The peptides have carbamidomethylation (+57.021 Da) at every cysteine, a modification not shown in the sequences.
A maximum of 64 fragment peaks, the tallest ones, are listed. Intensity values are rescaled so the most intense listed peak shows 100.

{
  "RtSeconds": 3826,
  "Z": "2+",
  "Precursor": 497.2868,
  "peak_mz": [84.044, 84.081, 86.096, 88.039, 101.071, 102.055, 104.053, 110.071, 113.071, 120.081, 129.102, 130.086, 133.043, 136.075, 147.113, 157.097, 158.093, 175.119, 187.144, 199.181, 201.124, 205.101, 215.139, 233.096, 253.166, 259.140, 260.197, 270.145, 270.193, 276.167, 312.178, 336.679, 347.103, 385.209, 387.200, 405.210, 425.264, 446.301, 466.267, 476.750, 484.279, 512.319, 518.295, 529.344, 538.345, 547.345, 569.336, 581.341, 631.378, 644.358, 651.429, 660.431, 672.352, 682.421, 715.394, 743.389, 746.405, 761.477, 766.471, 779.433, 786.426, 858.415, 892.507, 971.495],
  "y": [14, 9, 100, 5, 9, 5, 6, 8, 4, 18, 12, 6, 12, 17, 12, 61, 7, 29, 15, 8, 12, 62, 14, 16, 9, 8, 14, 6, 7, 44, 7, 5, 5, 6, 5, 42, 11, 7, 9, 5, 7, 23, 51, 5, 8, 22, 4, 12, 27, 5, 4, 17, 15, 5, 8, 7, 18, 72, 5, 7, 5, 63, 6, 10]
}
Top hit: TMTLTSVLK (very strong)
Molecular formula: C43H80N10O14S | Error: +1.4 ppm | Share of listed intensity explained: 35% | Cleavages seen: 6 of 8 | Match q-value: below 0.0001 | Precursor neutral mass: 992.559 Da | Order not shown by the fragments: T1-M2, S6-V7
Interpreted peaks: 86.096: imm L/I, 761.477: y7, 205.101: a2, 547.345: y5, 660.431: y6, 233.096: b2, 260.197: y2, 215.139: y4-NH3++, 129.102: y1-H2O, 147.113: y1, 84.081: imm K-NH3, 446.301: y4, 104.053: imm M, 130.086: y1-NH3

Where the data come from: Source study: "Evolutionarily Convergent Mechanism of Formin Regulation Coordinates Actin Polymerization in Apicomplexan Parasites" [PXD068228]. The sample analysed here came from Toxoplasma gondii ME49. Conditions of this sample: strain: ME49; extract: in-gel tryptic digest. The protease here was trypsin. Tandem mass spectra were obtained on Orbitrap Eclipse.